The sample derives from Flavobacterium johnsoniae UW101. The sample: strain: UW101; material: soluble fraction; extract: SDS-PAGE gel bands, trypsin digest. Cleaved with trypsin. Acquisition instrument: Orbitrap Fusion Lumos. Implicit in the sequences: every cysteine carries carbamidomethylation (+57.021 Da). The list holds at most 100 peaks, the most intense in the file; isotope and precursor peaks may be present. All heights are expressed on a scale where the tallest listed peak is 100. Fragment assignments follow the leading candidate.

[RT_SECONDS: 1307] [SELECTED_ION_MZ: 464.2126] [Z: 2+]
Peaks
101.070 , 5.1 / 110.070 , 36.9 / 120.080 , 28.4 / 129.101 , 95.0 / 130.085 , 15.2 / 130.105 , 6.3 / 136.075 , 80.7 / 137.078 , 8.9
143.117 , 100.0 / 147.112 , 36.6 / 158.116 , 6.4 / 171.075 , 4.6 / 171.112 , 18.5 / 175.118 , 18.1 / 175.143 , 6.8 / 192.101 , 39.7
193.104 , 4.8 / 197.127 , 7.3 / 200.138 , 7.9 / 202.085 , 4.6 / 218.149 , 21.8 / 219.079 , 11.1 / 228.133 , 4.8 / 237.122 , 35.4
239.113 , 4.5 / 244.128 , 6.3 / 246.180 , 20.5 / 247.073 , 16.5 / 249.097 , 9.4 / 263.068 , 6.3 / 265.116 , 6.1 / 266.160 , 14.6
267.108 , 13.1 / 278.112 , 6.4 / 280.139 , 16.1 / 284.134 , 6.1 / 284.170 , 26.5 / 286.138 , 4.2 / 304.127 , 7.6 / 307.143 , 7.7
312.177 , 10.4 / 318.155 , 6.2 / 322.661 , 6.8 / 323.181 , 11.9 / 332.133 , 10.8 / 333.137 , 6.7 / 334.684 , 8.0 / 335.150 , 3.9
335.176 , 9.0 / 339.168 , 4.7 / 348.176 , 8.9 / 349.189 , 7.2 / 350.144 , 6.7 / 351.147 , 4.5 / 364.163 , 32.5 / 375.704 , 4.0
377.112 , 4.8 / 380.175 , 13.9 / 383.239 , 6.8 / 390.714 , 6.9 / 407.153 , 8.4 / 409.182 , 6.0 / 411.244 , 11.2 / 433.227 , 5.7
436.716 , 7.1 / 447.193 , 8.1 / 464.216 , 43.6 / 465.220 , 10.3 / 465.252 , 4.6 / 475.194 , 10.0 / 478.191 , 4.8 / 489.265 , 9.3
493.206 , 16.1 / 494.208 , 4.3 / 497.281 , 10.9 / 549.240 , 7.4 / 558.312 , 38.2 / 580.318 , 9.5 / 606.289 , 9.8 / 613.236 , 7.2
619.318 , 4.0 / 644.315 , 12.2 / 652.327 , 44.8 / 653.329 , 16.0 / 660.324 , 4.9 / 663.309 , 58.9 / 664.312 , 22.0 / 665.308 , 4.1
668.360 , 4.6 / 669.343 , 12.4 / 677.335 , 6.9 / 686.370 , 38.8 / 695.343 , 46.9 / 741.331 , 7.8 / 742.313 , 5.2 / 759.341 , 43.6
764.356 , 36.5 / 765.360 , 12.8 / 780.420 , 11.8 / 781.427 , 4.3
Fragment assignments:
  129.101 y1-H2O
  136.075 imm. Y
  663.309 y6
  464.216 precursor++
  147.112 y1
  764.356 y7
  237.122 a2
  364.163 y3
  664.312 y6 13C
  493.206 y4
  130.085 y1-NH3
  765.360 y7 13C
  475.194 y4-H2O
  606.289 y5
  137.078 imm. Y 13C
  307.143 y2
  304.127 b3-H2O
  130.105 y1-H2O 13C
  265.116 b2
  494.208 y4 13C
Hits:
1) YTGLEGCK [firm, 99%]
PTMs: only the fixed ones
Formula: C39H62N10O14S
Bonds covered: 7 of 7
Protein match: Peptidase S8/S53 domain-containing protein (Fjoh_3058, A5FFE9)
Residues the ladder does not order: none